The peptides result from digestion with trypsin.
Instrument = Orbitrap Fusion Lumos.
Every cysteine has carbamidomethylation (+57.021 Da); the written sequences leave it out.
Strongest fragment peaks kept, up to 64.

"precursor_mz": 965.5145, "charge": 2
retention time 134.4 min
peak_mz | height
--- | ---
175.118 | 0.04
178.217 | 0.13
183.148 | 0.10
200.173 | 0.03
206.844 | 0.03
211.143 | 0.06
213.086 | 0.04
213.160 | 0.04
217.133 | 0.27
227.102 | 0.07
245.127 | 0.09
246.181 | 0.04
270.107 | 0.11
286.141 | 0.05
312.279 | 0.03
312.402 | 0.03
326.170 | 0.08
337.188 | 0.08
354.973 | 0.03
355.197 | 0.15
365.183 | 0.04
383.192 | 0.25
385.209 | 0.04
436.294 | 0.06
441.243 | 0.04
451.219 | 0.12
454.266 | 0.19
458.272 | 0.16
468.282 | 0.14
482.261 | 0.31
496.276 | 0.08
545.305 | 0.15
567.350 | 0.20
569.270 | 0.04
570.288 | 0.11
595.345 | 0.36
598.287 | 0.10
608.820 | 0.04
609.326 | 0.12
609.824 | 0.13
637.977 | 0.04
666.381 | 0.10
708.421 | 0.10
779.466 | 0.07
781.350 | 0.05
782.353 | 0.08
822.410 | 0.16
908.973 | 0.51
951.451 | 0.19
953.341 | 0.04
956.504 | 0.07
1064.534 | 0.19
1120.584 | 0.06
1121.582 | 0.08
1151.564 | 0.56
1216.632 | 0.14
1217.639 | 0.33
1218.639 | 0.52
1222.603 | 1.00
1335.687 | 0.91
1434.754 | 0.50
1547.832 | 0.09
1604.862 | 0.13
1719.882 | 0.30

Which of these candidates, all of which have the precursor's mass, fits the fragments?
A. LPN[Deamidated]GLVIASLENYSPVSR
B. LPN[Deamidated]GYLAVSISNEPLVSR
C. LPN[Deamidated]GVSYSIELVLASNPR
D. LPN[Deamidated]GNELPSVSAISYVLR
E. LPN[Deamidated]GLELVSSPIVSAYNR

Answer: A, LPN[Deamidated]GLVIASLENYSPVSR. The counts of b and y ions that match are 21 for A, 8 for B, 9 for C, 8 for D and 10 for E.

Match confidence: 0.99
Assigned peaks: 175.118 -> y1 | 458.272 -> y4 | 545.305 -> y5 | 822.410 -> y7 | 951.451 -> y8 | 1064.534 -> y9 | 1151.564 -> y10 | 1222.603 -> y11 | 1335.687 -> y12 | 1434.754 -> y13 | 1547.832 -> y14 | 1604.862 -> y15 | 1719.882 -> y16 | 908.973 -> y17(2+) | 211.143 -> b2 | 326.170 -> b3 | 383.192 -> b4 | 496.276 -> b5 | 595.345 -> b6 | 708.421 -> b7 | 779.466 -> b8 | 245.127 -> y2-NH3 | 441.243 -> y4-NH3 | 365.183 -> b4-H2O | 183.148 -> a2 | 355.197 -> a4 | 468.282 -> a5 | 567.350 -> a6 | 956.504 -> p-H2O(2+) | 213.086 -> int. PN[Deamidated] | 213.160 -> int. LV | 270.107 -> int. PN[Deamidated]G | 286.141 -> int. N[Deamidated]GL | 385.209 -> int. N[Deamidated]GLV | 482.261 -> int. PN[Deamidated]GLV